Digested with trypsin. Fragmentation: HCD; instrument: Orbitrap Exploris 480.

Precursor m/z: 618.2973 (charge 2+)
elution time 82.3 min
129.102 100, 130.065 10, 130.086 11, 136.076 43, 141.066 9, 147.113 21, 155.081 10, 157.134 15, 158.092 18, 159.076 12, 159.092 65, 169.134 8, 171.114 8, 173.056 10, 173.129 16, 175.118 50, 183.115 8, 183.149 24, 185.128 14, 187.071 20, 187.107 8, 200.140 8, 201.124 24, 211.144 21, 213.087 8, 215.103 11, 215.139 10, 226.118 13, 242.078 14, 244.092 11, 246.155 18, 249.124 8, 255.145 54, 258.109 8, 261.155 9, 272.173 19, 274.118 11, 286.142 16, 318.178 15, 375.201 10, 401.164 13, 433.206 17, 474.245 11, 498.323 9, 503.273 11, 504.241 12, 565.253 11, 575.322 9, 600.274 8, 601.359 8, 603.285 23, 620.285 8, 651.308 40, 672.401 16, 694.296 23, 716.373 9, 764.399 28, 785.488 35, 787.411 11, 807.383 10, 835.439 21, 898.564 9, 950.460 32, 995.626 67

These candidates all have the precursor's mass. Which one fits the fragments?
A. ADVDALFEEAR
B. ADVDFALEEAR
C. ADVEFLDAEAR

Answer: A (ADVDALFEEAR). For the b and y ions, the match counts are 11 for A, 9 for B and 6 for C.

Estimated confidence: 0.99
Assigned peaks: 158.092 y1-NH3; 159.076 a2; 175.118 y1; 187.071 b2; 246.155 y2; 286.142 b3; 375.201 y3; 401.164 b4; 504.241 y4; 651.308 y5; 764.399 y6; 835.439 y7; 950.460 y8